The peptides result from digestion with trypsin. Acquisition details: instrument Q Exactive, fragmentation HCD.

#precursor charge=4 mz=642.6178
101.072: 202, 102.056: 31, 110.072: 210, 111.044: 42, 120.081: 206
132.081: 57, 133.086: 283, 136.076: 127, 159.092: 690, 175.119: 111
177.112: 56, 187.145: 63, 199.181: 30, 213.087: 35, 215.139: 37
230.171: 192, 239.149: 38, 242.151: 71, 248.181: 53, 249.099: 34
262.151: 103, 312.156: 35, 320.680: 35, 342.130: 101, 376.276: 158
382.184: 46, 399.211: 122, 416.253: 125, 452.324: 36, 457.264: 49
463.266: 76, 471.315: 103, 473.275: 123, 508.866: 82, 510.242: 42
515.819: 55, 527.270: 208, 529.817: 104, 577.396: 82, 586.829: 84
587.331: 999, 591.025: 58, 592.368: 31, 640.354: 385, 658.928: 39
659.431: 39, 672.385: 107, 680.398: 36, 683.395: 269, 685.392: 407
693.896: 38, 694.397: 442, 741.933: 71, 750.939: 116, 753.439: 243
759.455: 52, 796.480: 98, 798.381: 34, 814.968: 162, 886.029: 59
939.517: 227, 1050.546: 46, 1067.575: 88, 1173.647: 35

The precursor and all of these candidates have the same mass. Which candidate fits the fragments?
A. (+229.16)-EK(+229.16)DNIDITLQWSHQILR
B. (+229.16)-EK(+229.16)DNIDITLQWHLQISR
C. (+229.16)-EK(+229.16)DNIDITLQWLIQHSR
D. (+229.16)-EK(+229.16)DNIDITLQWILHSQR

Option C, (+229.16)-EK(+229.16)DNIDITLQWLIQHSR. Matched b and y ion counts: 12 for A, 13 for B, 17 for C and 15 for D.

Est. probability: 0.99
Annotation: 101.072 immonium Q, 102.056 immonium E, 110.072 immonium H, 159.092 immonium W, 175.119 y1, 187.145 internal IT-CO, 215.139 internal IT, 230.171 tag ion, 242.151 internal LQ, 262.151 y2, 320.680 y5++, 382.184 y3-NH3, 399.211 y3, 416.253 b3++, 473.275 b4++, 510.242 y4-NH3, 527.270 y4, 529.817 b5++, 587.331 b6++, 640.354 y5, 685.392 b8-H2O++, 694.397 b8++, 741.933 b9-H2O++, 750.939 b9++, 753.439 y6, 814.968 b10++, 939.517 y7, 1050.546 y8-NH3, 1067.575 y8, 1173.647 b6